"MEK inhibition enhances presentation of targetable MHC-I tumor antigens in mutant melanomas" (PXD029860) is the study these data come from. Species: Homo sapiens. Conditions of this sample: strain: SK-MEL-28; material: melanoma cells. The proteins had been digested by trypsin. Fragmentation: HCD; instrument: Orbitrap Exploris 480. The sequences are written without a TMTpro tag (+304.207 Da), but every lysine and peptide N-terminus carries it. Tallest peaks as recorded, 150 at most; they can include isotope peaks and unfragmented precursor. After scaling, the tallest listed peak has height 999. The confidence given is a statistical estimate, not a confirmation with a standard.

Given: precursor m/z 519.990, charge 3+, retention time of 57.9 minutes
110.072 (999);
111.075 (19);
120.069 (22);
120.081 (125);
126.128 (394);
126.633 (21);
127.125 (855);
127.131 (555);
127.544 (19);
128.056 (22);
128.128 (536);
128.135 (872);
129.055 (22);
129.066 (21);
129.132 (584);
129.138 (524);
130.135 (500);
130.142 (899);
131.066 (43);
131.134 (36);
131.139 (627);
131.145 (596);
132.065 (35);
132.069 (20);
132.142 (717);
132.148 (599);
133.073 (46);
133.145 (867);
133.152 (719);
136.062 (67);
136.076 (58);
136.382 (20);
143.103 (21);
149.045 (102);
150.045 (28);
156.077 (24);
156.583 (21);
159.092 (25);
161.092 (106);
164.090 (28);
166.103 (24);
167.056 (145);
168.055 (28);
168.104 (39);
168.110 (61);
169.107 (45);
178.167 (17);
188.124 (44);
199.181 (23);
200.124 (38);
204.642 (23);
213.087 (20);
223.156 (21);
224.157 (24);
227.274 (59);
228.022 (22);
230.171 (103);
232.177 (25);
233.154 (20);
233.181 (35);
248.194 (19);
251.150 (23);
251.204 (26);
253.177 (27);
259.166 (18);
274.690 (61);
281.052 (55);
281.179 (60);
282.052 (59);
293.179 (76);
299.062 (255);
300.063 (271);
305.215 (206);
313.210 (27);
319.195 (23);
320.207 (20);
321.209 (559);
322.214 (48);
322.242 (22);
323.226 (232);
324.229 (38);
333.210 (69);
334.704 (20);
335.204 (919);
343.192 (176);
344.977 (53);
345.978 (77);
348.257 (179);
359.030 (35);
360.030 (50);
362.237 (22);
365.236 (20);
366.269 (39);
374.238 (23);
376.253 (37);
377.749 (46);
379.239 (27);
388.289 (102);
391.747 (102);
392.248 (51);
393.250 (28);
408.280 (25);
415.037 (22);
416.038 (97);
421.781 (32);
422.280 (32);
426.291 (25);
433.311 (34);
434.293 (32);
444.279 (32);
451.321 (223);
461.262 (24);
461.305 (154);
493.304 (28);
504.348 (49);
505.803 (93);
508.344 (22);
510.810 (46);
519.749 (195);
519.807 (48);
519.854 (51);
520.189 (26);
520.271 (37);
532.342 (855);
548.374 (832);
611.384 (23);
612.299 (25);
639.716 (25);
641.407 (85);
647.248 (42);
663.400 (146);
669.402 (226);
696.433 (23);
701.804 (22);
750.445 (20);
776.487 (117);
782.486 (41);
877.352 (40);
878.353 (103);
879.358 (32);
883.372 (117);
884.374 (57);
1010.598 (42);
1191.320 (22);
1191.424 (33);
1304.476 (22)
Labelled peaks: 451.32 -> y1, 548.37 -> y2, 274.69 -> y2^2, 663.40 -> y3, 776.49 -> y4, 362.24 -> b1, 461.31 -> b2, 532.34 -> b3, 669.40 -> b4, 335.20 -> b4^2, 782.49 -> b5, 391.75 -> b5^2, 1010.60 -> b7, 505.80 -> b7^2, 434.29 -> y1-NH3, 433.31 -> a2, 504.35 -> a3, 641.41 -> a4, 213.09 -> int. DP, 223.16 -> int. HI-CO, 251.15 -> int. HI, 110.07 -> immonium H, 305.22 -> intact tag, 126.13 -> reporter, 127.13 -> reporter, 127.13 -> reporter, 128.13 -> reporter, 128.14 -> reporter, 129.13 -> reporter, 129.14 -> reporter, 130.14 -> reporter, 130.14 -> reporter, 131.13 -> reporter, 131.14 -> reporter, 131.15 -> reporter, 132.14 -> reporter, 132.15 -> reporter, 133.15 -> reporter, 133.15 -> reporter, 111.08 -> immonium H isotope, 392.25 -> b5^2 isotope
Top hit: GVAHIIDPK [high, 99%]
PTMs: only the fixed ones; Molecular formula: C59[13C]14H122N14[15N]4O18; Intensity explained: 72%; Species: Homo sapiens; Order not shown by the fragments: none